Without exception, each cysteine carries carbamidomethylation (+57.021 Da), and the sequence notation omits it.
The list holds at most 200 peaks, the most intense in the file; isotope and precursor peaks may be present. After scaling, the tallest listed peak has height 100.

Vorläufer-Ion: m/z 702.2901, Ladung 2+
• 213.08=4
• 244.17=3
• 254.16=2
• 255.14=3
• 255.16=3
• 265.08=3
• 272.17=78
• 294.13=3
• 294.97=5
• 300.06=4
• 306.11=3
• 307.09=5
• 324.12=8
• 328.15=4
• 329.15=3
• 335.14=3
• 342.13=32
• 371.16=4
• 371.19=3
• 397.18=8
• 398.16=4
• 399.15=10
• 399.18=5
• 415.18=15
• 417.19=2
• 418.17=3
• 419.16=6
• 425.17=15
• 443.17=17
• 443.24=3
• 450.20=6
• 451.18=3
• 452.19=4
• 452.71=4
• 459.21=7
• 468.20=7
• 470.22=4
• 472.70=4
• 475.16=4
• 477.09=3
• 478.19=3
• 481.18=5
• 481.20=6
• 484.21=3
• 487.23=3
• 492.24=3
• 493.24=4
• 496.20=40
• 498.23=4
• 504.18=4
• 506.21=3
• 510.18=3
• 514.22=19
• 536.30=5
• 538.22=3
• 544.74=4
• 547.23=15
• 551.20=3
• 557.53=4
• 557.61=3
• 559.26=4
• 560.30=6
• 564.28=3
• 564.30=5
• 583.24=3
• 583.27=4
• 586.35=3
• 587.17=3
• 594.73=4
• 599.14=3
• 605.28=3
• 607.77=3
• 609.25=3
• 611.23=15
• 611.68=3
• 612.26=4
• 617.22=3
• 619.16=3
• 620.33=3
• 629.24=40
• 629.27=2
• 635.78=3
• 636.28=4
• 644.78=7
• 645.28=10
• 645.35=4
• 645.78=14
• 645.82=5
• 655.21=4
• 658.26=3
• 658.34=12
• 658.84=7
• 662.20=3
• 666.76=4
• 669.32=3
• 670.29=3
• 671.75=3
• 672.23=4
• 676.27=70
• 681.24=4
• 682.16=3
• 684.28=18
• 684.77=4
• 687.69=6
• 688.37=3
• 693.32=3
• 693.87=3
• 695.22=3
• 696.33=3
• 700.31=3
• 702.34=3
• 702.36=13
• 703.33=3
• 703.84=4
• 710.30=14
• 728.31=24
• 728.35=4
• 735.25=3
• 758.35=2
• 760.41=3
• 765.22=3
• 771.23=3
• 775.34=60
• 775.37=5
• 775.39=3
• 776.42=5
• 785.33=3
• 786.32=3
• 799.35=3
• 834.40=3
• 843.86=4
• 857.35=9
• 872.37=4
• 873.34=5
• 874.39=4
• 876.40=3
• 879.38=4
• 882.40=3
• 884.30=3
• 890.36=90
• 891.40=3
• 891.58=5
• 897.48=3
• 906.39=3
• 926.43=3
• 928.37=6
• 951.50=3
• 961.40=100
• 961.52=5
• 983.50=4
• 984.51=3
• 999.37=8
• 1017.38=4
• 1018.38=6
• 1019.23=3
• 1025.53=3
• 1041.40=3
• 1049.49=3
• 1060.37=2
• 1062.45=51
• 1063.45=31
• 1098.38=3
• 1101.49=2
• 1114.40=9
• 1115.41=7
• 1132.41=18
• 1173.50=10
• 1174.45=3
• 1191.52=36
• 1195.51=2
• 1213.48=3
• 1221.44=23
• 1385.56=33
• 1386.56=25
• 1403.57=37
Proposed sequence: DPETADVECDPR, probability 99%
Intensity explained: 60%
Cleavages seen: 10 of 11
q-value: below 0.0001
Peak identities:
mz,ion
961.40,y8
890.36,y7
272.17,y2
676.27,y5
775.34,y6
1062.45,y9
629.24,b6
496.20,b5-H2O
1403.57,precursor
342.13,b3
1063.45,y9 M+1
728.31,b7
514.22,b5
1132.41,b10
443.17,b4
547.23,y4
611.23,b6-H2O
415.18,a4
425.17,b4-H2O
710.30,b7-H2O
645.78,y11 2+ M+2
645.28,y11 2+ M+1
1173.50,y10-H2O
857.35,b8
1114.40,b10-H2O
324.12,b3-H2O
999.37,b9-H2O
644.78,y11 2+
1115.41,b10-H2O M+1
481.20,y8 2+
873.34,y7-NH3
872.37,y7-H2O
1017.38,b9
213.08,b2
636.28,y11-H2O 2+ M+1
328.15,int PET
472.70,y8-NH3 2+
504.18,int DVEC
658.26,y5-H2O
255.14,y2-NH3
1174.45,y10-NH3
635.78,y11-H2O 2+
700.31,a7
254.16,y2-H2O

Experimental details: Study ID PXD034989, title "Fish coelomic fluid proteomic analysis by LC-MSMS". The study characterises the proteome of rainbow trout coelomic fluid and looks for proteins that explain why salmonid eggs stay viable after ovulation. Coelomic fluid from three salmonid species was compared with ovarian fluid from non-salmonid fishes. Rainbow trout coelomic fluid was also fractionated by gel filtration and anion exchange, and the fractions that preserved egg viability were analysed. Digestion enzyme: trypsin. What were the spectra measured on? timsTOF Pro.